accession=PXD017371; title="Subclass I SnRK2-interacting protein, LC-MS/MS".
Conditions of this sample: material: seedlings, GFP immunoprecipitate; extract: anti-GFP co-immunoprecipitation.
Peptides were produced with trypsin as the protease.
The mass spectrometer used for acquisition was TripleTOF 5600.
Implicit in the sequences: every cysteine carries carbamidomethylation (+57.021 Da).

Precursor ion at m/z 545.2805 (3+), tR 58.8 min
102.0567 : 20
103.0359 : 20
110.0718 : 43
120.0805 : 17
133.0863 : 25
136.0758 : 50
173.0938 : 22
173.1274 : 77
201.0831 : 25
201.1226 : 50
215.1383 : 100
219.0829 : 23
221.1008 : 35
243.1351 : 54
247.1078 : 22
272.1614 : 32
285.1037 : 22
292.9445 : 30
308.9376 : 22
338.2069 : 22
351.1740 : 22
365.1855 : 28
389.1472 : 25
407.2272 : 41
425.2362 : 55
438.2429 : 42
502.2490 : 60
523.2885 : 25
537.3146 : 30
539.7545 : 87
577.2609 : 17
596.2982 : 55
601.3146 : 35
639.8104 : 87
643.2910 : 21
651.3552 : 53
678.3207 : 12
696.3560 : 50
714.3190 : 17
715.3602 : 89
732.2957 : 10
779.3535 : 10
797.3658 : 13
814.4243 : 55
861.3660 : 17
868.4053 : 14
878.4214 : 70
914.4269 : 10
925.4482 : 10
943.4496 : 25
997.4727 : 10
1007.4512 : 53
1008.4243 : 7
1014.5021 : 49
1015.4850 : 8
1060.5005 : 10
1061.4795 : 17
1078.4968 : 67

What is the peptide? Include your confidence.
ELLSLAEYNVHM[Oxidation]AK 99%

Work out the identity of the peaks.
102.0567	a1
110.0718	H immonium
136.0758	Y immonium
201.1226	y2-NH3
215.1383	a2
243.1351	b2
272.1614	internal SLA
285.1037	internal HM[Oxidation]
338.2069	b3-H2O
365.1855	y3
425.2362	b4-H2O
502.2490	y4
537.3146	y5-CH4SO
539.7545	y9^2+
596.2982	y10^2+
601.3146	y5
639.8104	y11^2+
651.3552	y6-CH4SO
696.3560	y12^2+
715.3602	y6
814.4243	y7-CH4SO
878.4214	y7
1007.4512	y8
1014.5021	y9-CH4SO
1060.5005	y9-H2O
1061.4795	y9-NH3
1078.4968	y9

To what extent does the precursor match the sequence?
The mass error is +0.9 ppm, as the calculated m/z is 545.2800.

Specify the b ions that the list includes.
b2.

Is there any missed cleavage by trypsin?
No site was missed.

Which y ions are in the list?
y3, y4, y5, y6, y7, y8, y9, y10, y11 and y12.